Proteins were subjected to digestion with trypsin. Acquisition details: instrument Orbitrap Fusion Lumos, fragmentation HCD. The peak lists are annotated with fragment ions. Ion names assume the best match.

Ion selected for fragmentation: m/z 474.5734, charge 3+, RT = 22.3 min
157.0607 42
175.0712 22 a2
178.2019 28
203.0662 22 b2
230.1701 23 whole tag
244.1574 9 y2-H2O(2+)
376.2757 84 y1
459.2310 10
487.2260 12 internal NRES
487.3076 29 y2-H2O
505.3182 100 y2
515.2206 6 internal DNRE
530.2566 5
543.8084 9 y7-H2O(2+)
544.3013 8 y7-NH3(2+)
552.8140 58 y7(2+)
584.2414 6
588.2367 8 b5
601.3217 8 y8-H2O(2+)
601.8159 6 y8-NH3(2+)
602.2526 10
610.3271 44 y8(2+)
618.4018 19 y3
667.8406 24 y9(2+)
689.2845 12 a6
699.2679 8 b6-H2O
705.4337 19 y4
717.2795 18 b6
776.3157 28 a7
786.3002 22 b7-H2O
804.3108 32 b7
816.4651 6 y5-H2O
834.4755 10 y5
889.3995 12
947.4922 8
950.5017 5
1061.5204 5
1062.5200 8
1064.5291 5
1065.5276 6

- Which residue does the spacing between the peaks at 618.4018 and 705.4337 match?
  Between the peaks lies a gap of 87.0319, matching serine (S), for which the residue mass is 87.0320.

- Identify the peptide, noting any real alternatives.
  SDDNRESLEK[TMT6plex]
How sure: 0.99

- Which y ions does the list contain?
  y1, y2, y3, y4, y5, y7, y8 and y9.